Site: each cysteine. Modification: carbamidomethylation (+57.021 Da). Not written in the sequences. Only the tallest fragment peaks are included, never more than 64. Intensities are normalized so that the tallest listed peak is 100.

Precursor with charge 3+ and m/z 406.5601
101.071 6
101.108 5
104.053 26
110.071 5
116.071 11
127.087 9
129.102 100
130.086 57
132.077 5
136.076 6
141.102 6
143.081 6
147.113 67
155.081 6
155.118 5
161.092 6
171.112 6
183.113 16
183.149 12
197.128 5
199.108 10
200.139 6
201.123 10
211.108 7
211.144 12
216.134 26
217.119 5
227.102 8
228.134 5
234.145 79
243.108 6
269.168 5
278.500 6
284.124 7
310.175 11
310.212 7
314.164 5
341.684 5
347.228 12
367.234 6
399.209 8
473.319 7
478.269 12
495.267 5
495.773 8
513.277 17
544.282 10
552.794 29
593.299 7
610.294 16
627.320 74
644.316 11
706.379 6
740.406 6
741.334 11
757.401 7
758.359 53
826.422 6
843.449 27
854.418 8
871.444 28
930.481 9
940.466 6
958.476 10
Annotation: 129.10: y1-H2O, 234.15: y2, 147.11: y1, 130.09: y1-NH3, 552.79: y9++, 871.44: b7, 843.45: a7, 216.13: y2-H2O, 104.05: imm(M), 513.28: internal QRLD, 183.11: internal LS-H2O, 478.27: y4, 347.23: y3, 544.28: y9-NH3++, 201.12: internal LS, 399.21: internal NQR, 495.77: y8++, 854.42: b7-NH3, 593.30: y5, 211.11: b2-NH3, 243.11: internal NQ, 101.07: imm(Q), 200.14: a2, 740.41: b6, 706.38: y6, 101.11: imm(K), 495.27: b4-NH3, 228.13: b2, 217.12: y2-NH3
Proposed sequence: INQRLDMLSK
Confidence: confident
Calculated monoisotopic mass: 1216.6598 Da; Error: -1.1 ppm; Bond coverage: 8 of 9; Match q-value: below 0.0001; Source protein: A-kinase anchor protein 8 (Akap8, Q9DBR0); Residues whose order the peaks leave open: Q3-R4

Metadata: Species of origin: Mus musculus. The sample: fraction: SAX fraction pH 11. Enzyme used for proteolysis: trypsin. The fragments were produced by HCD.